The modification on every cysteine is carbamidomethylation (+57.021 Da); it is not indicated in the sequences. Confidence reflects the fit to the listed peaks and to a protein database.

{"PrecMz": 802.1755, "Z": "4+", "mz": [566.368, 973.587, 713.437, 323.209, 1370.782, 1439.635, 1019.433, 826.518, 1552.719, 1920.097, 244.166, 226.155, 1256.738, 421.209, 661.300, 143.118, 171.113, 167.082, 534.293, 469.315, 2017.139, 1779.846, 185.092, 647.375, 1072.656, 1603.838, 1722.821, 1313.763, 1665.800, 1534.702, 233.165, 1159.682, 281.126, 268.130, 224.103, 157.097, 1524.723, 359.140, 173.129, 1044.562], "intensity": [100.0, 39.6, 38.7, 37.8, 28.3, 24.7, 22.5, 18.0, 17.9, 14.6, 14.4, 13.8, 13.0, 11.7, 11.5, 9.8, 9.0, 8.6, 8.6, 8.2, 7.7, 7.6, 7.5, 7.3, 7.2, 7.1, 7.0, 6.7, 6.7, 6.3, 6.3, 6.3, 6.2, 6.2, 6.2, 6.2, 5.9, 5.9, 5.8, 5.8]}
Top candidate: VAPSTCSKPTCPPPELLGGPSVFIFPPKPK
Assignment confidence: confident, 99%
Modified residues: only the fixed ones
Monoisotopic mass: 3204.6715 Da
Precursor mass error: +0.4 ppm
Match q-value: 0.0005
Labelled peaks: 143.118 a2, 157.097 PS-CO internal, 167.082 PS-H2O internal, 171.113 b2, 185.092 PS internal, 226.155 y2-H2O, 244.166 y2, 323.209 PPK internal, 359.140 PTC internal, 421.209 PPPE internal, 469.315 y4, 534.293 PPPEL internal, 566.368 y5, 647.375 PPPELL internal, 661.300 PSTCSK internal, 713.437 y6, 826.518 y7, 973.587 y8, 1072.656 y9, 1159.682 y10, 1256.738 y11, 1313.763 y12, 1370.782 y13, 1722.821 b16, 1920.097 y18, 2017.139 y19

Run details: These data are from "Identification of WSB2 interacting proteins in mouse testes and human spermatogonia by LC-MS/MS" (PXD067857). The study's record names Homo sapiens and Mus musculus. Peptides were produced with trypsin as the protease. Spectra were acquired on Orbitrap Fusion Lumos. The software merged each recognised isotope cluster into one peak at charge 1.